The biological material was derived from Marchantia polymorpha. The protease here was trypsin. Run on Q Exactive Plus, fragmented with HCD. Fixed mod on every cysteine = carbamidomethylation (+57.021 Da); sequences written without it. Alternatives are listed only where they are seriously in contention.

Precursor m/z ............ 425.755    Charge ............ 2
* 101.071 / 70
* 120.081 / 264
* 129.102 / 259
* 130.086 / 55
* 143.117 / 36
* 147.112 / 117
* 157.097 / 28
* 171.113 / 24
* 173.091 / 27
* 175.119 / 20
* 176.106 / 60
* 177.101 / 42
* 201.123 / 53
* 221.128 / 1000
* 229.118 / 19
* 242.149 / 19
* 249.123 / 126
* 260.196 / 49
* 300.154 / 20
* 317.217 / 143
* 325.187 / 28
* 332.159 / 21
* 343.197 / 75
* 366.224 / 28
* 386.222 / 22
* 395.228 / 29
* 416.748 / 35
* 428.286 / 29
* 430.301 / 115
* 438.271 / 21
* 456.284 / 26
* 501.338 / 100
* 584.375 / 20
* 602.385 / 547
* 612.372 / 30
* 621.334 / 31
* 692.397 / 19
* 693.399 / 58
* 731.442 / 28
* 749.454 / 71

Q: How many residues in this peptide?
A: 8 residues long.

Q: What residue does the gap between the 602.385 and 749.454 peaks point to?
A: The gap comes to 147.069. The residue that fits is phenylalanine (F), residue mass 147.068.

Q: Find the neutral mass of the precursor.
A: From (m/z − 1.00728) × 2 we get 849.495 Da.

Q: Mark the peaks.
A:
| m/z | ion |
|---|---|
| 147.11 | y1 +K |
| 260.20 | y2 +L |
| 317.22 | y3 +G |
| 430.30 | y4 +L |
| 501.34 | y5 +A |
| 602.39 | y6 +T |
| 749.45 | y7 +F |
| 249.12 | b2 +TF |
| 129.10 | y1-H2O |
| 130.09 | y1-NH3 |
| 584.38 | y6-H2O |
| 731.44 | y7-H2O |
| 366.22 | y7-H2O++ |
| 332.16 | b3-H2O |
| 221.13 | a2 |
| 416.75 | prec-H2O++ |
| 143.12 | internal-LG-CO |
| 171.11 | internal-LG |
| 173.09 | internal-TA |
| 242.15 | internal-ALG |
| 343.20 | internal-TALG |
| 120.08 | imm. F |

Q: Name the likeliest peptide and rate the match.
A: TFTALGLK (prob. 0.99)